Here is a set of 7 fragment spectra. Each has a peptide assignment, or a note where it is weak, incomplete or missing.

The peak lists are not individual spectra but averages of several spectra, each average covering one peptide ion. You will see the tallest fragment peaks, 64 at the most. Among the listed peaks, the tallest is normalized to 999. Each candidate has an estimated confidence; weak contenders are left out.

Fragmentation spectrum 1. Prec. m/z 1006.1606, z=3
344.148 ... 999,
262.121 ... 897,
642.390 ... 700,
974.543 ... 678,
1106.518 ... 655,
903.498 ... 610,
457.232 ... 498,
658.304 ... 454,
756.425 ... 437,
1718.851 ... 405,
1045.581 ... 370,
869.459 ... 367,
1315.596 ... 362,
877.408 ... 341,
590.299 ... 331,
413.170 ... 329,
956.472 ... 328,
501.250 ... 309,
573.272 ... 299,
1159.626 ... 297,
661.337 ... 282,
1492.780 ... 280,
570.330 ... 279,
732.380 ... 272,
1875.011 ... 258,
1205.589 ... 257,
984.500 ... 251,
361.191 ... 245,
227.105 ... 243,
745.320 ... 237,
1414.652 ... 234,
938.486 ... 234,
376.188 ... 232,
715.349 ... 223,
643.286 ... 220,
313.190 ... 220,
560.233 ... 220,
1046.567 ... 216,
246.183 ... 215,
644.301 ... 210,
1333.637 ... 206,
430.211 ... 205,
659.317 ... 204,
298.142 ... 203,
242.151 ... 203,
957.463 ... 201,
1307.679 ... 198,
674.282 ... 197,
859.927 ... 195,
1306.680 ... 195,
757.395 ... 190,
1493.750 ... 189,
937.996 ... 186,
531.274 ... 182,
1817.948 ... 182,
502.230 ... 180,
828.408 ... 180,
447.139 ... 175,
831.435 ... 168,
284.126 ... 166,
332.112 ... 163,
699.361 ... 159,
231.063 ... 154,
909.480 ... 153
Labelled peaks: y2 = 246.183 | y6 = 642.390 | y7 = 756.425 | y8 = 903.498 | y9 = 974.543 | y10 = 1045.581 | y11 = 1159.626 | y12 = 1307.679 | y14 = 1493.750 | b2 = 231.063 | b3 = 344.148 | b4 = 457.232 | b5 = 570.330 | b6 = 699.361 | b7 = 828.408 | b9 = 956.472 | y6-NH3(2+) = 313.190 | int. PEG = 284.126 | int. PEA = 298.142 | int. PEGE = 413.170 | int. AFNP = 430.211 | b9 iso1 = 957.463 | y10 iso1 = 1046.567
Candidate sequences:
- DDLLLEEGAVELPEGEF[+0.9840]NAAFNPEAVVK 99%
Species: Escherichia coli; Order taken from the database: G8-A9, V10-E14, G15-E16, P23-V26, V27-K28

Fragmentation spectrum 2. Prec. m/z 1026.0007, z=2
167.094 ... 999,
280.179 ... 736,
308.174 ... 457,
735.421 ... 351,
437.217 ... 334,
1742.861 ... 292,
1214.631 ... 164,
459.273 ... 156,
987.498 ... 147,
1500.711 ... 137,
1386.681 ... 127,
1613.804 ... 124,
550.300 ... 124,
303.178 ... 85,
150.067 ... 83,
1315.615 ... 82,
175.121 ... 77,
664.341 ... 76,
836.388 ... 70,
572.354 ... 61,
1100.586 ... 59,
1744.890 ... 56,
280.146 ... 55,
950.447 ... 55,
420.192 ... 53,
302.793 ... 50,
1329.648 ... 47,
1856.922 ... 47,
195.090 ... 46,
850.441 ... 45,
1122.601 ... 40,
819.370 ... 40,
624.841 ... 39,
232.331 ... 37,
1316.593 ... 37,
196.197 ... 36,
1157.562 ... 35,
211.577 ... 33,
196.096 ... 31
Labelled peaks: y1 = 175.121 | y2 = 303.178 | y4 = 459.273 | y5 = 572.354 | y6 = 735.421 | y7 = 850.441 | y8 = 987.498 | y9 = 1100.586 | y10 = 1214.631 | y11 = 1329.648 | y12 = 1386.681 | y13 = 1500.711 | y14 = 1613.804 | y15 = 1742.861 | b11 = 1316.593 | b3-H2O = 420.192 | b7-H2O = 819.370
Candidate sequences:
- [+58.0055]-HIEINGDNLHDYLGVQR 99%
Species: Escherichia coli; Order taken from the database: H1-I2, G14-V15

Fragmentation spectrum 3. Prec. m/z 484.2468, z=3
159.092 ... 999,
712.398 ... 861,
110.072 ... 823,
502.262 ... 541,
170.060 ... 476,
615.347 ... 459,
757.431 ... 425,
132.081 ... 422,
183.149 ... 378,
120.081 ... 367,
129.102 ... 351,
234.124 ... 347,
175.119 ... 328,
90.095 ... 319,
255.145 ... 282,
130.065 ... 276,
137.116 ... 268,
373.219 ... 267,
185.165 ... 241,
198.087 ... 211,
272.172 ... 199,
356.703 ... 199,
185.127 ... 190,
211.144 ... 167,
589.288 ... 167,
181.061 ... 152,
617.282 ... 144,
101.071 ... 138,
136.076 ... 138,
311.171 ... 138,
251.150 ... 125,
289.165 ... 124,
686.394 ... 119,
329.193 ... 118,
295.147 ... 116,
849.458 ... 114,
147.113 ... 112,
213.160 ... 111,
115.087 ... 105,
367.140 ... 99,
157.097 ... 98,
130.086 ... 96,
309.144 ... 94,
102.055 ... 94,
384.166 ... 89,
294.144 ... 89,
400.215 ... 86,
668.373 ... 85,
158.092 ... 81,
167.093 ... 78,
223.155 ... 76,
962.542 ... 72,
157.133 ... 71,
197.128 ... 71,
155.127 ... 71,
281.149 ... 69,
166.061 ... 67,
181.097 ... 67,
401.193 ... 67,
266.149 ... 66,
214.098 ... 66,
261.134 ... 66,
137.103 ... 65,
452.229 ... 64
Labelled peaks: y1 = 175.119 | y2 = 272.172 | y3 = 373.219 | y4 = 502.262 | y5 = 615.347 | y6 = 712.398 | y6(2+) = 356.703 | y7 = 849.458 | y8 = 962.542 | y1-NH3 = 158.092 | y2-NH3 = 255.145 | immonium E = 102.055 | immonium H = 110.072 | immonium W = 159.092
Candidate sequences:
- [+57.0215]-WNMLHPLETPR 65%
- WNM[+57.0215]LHPLETPR 35%
The peaks do not settle the modification site.
Species: Escherichia coli

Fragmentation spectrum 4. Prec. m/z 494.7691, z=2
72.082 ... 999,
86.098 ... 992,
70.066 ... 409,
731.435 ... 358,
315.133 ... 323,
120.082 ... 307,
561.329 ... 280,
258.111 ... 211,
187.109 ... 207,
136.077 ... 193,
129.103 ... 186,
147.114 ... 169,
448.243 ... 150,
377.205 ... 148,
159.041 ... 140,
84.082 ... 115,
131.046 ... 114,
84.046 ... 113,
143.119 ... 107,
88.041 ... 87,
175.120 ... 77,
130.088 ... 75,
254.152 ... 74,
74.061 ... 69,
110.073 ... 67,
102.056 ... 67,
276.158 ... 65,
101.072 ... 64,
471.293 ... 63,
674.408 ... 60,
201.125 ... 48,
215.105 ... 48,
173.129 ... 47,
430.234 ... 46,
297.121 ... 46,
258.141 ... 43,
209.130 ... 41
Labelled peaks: y1 = 147.114 | y2 = 276.158 | y3 = 377.205 | y4 = 448.243 | y5 = 561.329 | y6 = 674.408 | y7 = 731.435 | b1 = 159.041 | b2 = 258.111 | b3 = 315.133 | y1-H2O = 129.103 | y1-NH3 = 130.088 | y4-H2O = 430.234 | b3-H2O = 297.121 | a1 = 131.046 | immonium V = 72.082 | immonium T = 74.061 | immonium E-H2O = 84.046 | immonium K-NH3 = 84.082 | immonium L/I = 86.098 | immonium D = 88.041 | immonium E = 102.056
Candidate sequences:
- [+43.0058]-DVGIIATEK 99%
Species: Escherichia coli; Order taken from the database: none

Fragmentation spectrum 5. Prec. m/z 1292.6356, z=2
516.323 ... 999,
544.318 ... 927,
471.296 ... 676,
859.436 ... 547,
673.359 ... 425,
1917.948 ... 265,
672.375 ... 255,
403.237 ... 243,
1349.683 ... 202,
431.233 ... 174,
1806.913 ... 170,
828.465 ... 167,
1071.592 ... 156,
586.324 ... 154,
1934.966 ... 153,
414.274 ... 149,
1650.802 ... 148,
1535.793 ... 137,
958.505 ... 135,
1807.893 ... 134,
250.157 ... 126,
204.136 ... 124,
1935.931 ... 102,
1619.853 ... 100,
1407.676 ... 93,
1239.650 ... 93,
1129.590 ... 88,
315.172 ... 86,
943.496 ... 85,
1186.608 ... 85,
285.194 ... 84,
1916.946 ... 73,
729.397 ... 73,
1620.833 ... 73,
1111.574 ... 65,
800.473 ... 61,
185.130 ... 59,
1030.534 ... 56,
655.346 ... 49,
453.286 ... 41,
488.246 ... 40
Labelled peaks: y2 = 204.136 | y4 = 414.274 | y5 = 471.296 | y6 = 586.324 | y7 = 673.359 | y8 = 859.436 | y9 = 958.505 | y10 = 1071.592 | y11 = 1186.608 | y12 = 1349.683 | y14 = 1535.793 | y15 = 1650.802 | y17 = 1806.913 | y18 = 1934.966 | b2 = 185.130 | y7-H2O = 655.346 | y18-H2O = 1916.946 | y18-NH3 = 1917.948 | y17 iso1 = 1807.893
Candidate sequences:
- LAM[+15.9949]Y[+42.0106]IQGVDSVYDLVWSDGPLGK 99%
Species: Escherichia coli; Order taken from the database: L1-A2, M3-I5, G7-V8, S10-V11, P20-L21, G22-K23

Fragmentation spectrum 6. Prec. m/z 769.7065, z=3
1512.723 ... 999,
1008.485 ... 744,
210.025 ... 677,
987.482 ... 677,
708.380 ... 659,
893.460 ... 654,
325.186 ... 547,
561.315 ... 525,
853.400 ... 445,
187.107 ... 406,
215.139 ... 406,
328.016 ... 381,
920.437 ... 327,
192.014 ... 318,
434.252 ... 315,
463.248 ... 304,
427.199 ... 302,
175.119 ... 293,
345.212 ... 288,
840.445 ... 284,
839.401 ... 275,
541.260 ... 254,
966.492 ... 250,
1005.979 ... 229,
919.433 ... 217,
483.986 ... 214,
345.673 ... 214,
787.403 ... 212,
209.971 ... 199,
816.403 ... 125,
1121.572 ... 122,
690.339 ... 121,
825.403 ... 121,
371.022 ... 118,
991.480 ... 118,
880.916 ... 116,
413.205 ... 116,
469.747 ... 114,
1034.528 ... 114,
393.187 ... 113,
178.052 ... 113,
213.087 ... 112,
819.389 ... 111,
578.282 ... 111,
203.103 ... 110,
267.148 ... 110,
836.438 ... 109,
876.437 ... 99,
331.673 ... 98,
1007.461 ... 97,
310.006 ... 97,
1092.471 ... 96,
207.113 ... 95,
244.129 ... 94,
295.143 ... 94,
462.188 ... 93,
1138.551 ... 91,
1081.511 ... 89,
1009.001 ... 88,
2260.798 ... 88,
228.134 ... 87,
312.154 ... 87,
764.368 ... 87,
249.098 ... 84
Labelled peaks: y1 = 175.119 | y4 = 561.315 | y5 = 708.380 | y6 = 836.438 | y7 = 893.460 | y8 = 1008.485 | y9 = 1121.572 | y12 = 1512.723 | y13(2+) = 825.403 | y16(2+) = 987.482 | y7-NH3 = 876.437 | y14-NH3(2+) = 880.916 | int. PVQ = 325.186 | int. PVQHPM = 690.339
Candidate sequences:
- M[+15.9949]SVPVQHPMYIDGQFVTWR 99%
Species: Escherichia coli; Order taken from the database: M1-V3, P4-Q6, P8-Y10, V16-W18

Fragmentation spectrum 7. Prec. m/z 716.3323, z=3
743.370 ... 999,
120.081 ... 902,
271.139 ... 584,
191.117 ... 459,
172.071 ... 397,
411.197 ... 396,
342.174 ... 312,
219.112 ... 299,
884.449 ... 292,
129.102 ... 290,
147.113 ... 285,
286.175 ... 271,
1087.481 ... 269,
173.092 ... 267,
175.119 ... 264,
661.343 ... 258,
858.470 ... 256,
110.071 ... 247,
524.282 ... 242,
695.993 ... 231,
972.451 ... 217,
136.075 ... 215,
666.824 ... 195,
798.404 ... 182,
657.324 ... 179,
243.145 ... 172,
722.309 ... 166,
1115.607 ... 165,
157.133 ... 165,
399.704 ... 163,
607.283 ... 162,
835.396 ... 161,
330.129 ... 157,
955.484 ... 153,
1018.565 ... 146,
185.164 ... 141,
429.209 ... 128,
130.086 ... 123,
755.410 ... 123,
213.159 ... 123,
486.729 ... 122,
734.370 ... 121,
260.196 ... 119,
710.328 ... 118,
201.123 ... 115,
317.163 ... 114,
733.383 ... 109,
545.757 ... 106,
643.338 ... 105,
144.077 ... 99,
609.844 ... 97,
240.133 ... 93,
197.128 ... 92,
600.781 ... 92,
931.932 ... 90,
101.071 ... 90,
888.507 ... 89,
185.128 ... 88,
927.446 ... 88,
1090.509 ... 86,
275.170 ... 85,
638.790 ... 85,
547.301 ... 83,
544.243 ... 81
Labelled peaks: y1 = 175.119 | y4 = 547.301 | y5 = 661.343 | y6 = 798.404 | y6(2+) = 399.704 | y7 = 927.446 | y8 = 1090.509 | y8(2+) = 545.757 | y10(2+) = 638.790 | a1 = 101.071 | prec-H2O(3+) = 710.328 | immonium H = 110.071 | immonium Y = 136.075
Candidate sequences:
- QLDNKD[+43.9898]IADYEHNQLMR 90%
Species: Escherichia coli; Order taken from the database: Q1-I7, A8-D9, Q14-M16

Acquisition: Material from Escherichia coli was analysed. Frag. method: HCD.